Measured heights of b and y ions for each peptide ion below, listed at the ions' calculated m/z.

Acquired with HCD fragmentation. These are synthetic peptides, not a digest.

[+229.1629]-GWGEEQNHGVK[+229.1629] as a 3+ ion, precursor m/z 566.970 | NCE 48
287.19	440	b1
335.22	120	y4²⁺
376.28	929	y1
473.27	330	b2
475.34	330	y2
530.29	509	b3
532.37	999	y3
612.78	10	b9²⁺
659.34	689	b4
669.42	90	y4
783.47	20	y5
788.38	350	b5
916.44	130	b6
1030.48	90	b7

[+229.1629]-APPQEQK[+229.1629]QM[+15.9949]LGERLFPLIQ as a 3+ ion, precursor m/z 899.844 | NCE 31
147.08	307	y1
260.16	230	y2
301.21	999	b1
398.26	77	b2
470.30	230	y4
619.37	115	b7²⁺
683.40	115	b8²⁺
752.41	77	b5
756.92	38	b9²⁺
813.46	307	b10²⁺
886.55	38	y7
1072.61	38	y9
1114.62	77	b15²⁺
1199.16	192	y18²⁺
1219.69	38	b17²⁺

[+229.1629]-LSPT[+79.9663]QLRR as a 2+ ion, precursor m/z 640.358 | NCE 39
175.12	999	y1
331.22	20	y2
343.25	340	b1
430.29	330	b2
444.30	30	y3
572.36	80	y4

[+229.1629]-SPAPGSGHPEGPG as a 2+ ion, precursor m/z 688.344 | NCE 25
173.09	100	y2
230.11	100	y3
317.20	200	b1
456.21	999	y5
460.74	240	b8²⁺
485.29	130	b3
509.27	70	b9²⁺
573.79	769	b10²⁺
593.27	50	y6
602.30	679	b11²⁺
650.29	20	y7
650.83	60	b12²⁺
726.40	40	b6
783.42	70	b7
891.40	90	y10
920.48	839	b8
1059.49	110	y12

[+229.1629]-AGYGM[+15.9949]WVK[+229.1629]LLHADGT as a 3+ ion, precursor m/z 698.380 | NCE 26
177.09	31	y2
301.21	31	b1
363.15	47	y4
500.21	905	y5
521.29	16	b3
542.32	62	y8²⁺
591.86	47	y9²⁺
613.29	172	y6
684.38	578	b8²⁺
684.90	375	y10²⁺
725.35	109	b5
726.38	156	y7
740.92	500	b9²⁺
797.47	999	b10²⁺
865.99	125	b11²⁺
911.43	47	b6
1083.64	62	y8

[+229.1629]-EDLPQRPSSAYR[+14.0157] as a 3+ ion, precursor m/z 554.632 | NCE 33
189.13	170	y1
347.68	70	y6²⁺
359.21	40	b1
423.24	10	y3
425.73	20	y7²⁺
474.24	619	b2
484.77	240	b6²⁺
510.27	30	y4
533.30	40	b7²⁺
538.29	90	y9²⁺
587.32	290	b3
594.83	999	y10²⁺
597.30	30	y5
620.33	30	b9²⁺
652.34	60	y11²⁺
655.85	110	b10²⁺
694.35	310	y6
737.38	170	b11²⁺
812.44	30	b5

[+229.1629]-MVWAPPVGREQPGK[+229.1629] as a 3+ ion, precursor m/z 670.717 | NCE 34
265.68	70	y3²⁺
361.21	420	b1
376.28	110	y1
433.30	60	y2
460.28	440	b2
472.28	20	y6²⁺
500.79	20	y7²⁺
530.35	400	y3
598.85	70	y9²⁺
612.35	80	b9²⁺
646.36	300	b3
647.38	999	y10²⁺
658.41	70	y4
676.87	30	b10²⁺
682.90	380	y11²⁺
717.40	609	b4
740.90	70	b11²⁺
775.94	390	y12²⁺
787.45	60	y5
814.45	20	b5
825.47	240	y13²⁺
1196.69	30	y9
1293.75	70	y10

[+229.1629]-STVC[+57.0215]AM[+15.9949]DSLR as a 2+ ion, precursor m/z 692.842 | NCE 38
175.12	480	y1
288.20	90	y2
317.20	190	b1
375.24	999	y3
418.25	220	b2
490.26	110	y4
517.32	260	b3
677.35	250	b4
708.33	10	y6
748.39	230	b5
868.37	20	y7
895.42	10	b6
967.43	10	y8
1010.45	50	b7
1068.48	10	y9
1097.48	20	b8
1210.56	10	b9

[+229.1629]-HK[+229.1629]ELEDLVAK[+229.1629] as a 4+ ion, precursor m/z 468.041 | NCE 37
285.18	30	b3³⁺
322.88	20	b4³⁺
362.75	30	b2²⁺
365.89	20	b5³⁺
367.23	20	b1
376.28	170	y1
404.23	60	b6³⁺
427.27	140	b3²⁺
447.31	490	y2
483.81	60	b4²⁺
546.38	80	y3
548.33	70	b5²⁺
605.85	999	b6²⁺
662.39	90	b7²⁺

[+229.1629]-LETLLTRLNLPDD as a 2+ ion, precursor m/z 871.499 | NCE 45
249.07	90	y2
343.25	599	b1
346.12	480	y3
459.21	60	y4
472.30	599	b2
528.83	140	b7²⁺
573.34	679	b3
642.40	200	b9²⁺
686.43	999	b4
799.51	529	b5
900.56	170	b6
943.48	80	y8
1169.65	50	y10
1270.70	70	y11

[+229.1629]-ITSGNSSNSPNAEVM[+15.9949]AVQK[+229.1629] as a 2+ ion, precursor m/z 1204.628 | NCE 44
343.25	999	b1
376.28	839	y1
444.30	579	b2
504.33	739	y2
531.33	320	b3
588.36	290	b4
603.40	360	y3
674.44	480	y4
702.40	539	b5
789.43	420	b6
876.46	280	b7
990.51	629	b8
1077.54	480	b9
1288.63	100	b11
1359.67	90	b12
1488.71	90	b13